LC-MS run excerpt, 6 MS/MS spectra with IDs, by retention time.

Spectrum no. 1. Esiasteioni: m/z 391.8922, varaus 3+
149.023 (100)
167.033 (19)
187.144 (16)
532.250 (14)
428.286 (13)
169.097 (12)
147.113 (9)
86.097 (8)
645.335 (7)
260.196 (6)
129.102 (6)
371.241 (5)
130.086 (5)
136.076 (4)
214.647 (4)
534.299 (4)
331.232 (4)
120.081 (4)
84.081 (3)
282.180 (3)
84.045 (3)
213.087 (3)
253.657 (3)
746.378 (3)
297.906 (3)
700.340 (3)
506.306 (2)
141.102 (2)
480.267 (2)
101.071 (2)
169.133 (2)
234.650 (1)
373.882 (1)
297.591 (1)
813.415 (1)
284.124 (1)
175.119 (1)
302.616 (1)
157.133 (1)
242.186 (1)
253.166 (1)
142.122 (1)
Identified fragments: {"y1 +K": 147.113, "y2 +I": 260.196, "y3 +A": 331.232, "y4 +P": 428.286, "y4^2": 214.647, "y8^2": 480.267, "b3 +TIR": 371.241, "b4 +Y": 534.299, "b6 +PD": 746.378, "y1-18": 129.102, "y1-17": 130.086, "y2-18": 242.186, "a2": 187.144, "a4": 506.306, "internal-PAI": 282.180, "internal-DPA": 284.124, "internal-RYPD": 532.250, "Imm-K-17": 84.081, "Imm-L/I": 86.097, "Imm-Y": 136.076}
Matches:
- TIRYPDPAIK (high)
Chemical formula: C54H88N14O15
Bonds covered: 7 of 9
Measured neutral mass: 1172.655 Da

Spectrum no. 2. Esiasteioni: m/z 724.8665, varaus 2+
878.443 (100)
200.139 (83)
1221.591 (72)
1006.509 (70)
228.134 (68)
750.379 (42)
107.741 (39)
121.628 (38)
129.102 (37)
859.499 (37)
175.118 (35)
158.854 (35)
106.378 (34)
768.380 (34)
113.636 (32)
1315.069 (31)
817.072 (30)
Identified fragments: {"y1 +R": 175.118, "y7": 750.379, "y9 +GA": 878.443, "y10 +Q": 1006.509, "y12 +SQ": 1221.591, "b2 +NL": 228.134, "a2": 200.139}
Matches:
- NLSQQGAGSVQGFR (fairly high)
Chemical formula: C60H97N21O21
Bonds covered: 5 of 13
Measured neutral mass: 1447.718 Da

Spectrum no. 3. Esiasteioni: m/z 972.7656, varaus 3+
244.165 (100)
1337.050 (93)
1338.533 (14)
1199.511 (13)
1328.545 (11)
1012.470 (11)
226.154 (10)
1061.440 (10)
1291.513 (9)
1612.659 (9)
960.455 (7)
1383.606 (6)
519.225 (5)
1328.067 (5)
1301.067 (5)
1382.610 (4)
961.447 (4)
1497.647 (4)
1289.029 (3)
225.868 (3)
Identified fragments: {"y2 +PK": 244.165, "y4 +C(+57.02)D": 519.225, "y8": 960.455, "b8": 1012.470, "b12": 1382.610, "b13 +D": 1497.647, "b14 +D": 1612.659, "b21^2": 1199.511, "b23^2 +C(+57.02)D": 1337.050, "y2-18": 226.154, "b23-18^2": 1328.067, "b23-17^2": 1328.545, "b12+i": 1383.606}
Matches:
- YRGETLYEGPTDDDC(+57.02)AIGIRDC(+57.02)DPK (fairly high)
Chemical formula: C121H186N34O46S2
Bonds covered: 7 of 24
Measured neutral mass: 2915.275 Da

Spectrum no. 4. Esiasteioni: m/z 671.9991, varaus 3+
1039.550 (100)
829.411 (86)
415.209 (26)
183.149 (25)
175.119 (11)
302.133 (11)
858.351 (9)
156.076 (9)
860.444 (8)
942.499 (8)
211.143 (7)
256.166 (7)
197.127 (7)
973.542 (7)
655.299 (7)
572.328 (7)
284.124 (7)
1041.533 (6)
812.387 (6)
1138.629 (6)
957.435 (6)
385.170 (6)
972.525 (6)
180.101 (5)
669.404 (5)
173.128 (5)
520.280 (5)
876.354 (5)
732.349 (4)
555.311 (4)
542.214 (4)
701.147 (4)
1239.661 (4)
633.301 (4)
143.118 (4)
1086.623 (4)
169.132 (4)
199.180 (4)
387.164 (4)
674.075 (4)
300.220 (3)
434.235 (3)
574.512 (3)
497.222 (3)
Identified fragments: {"y1 +R": 175.119, "y4 +HFI": 572.328, "y5 +C(+57.02)": 732.349, "y6 +P": 829.411, "y6^2": 415.209, "y7 +I": 942.499, "y8 +P": 1039.550, "y8^2": 520.280, "y9 +V": 1138.629, "y10 +T": 1239.661, "b5": 387.164, "b10": 876.354, "y4-17": 555.311, "y6-17": 812.387, "b10-18": 858.351, "b11-18": 957.435, "internal-VP-28": 169.132, "internal-PI-28": 183.149, "internal-VP": 197.127, "internal-PI": 211.143, "internal-TAE-18": 284.124, "internal-TAE": 302.133, "internal-PC(+57.02)HF": 542.214, "internal-PC(+57.02)HFI": 655.299}
Matches:
- AGGNSSTAETVPIPC(+57.02)HFIR (high)
Chemical formula: C86H136N26O28S
Bonds covered: 9 of 18
Measured neutral mass: 2012.975 Da

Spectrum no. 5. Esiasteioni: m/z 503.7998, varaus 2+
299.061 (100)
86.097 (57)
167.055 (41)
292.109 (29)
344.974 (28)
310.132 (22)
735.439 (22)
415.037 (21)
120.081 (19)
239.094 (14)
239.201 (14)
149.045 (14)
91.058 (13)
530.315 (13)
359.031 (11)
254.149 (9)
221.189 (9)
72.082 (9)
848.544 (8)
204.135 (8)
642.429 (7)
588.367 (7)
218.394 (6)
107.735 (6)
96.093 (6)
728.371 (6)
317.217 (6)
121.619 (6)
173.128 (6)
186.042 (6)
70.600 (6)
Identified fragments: {"y2 +GK": 204.135, "y3 +L": 317.217, "y6 +GTL": 588.367, "y7 +F": 735.439, "b3-18": 254.149, "Imm-L/I": 86.097, "Imm-F": 120.081}
Matches:
- ASIFGTLLGK (fairly high)
Chemical formula: C47H79N11O13
Bonds covered: 4 of 9
Measured neutral mass: 1005.585 Da

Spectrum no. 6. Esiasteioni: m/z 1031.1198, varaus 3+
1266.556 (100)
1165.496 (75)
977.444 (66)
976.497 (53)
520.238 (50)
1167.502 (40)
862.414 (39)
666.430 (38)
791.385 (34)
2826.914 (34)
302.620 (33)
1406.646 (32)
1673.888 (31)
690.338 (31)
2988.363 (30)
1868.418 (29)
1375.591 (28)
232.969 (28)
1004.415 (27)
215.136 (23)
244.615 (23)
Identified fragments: {"y5": 520.238, "y7 +GI": 690.338, "y8 +T": 791.385, "y9 +A": 862.414, "y10 +D": 977.444, "y12 +GM": 1165.496, "y13 +T": 1266.556, "b10": 1004.415, "b11 +Y": 1167.502, "internal-LT": 215.136}
Matches:
- FEDGPNSTGVYMQASQLTGMDATGINDGSK (fairly high)
Chemical formula: C128H199N35O50S2
Bonds covered: 9 of 29
Measured neutral mass: 3090.338 Da

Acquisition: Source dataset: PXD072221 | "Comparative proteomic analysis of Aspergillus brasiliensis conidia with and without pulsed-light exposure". Sample: Aspergillus brasiliensis CBS 101740. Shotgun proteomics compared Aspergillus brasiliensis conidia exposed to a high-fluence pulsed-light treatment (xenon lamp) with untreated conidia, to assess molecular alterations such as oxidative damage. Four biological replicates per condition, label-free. The digest was prepared with trypsin. Which instrument? Q Exactive HF.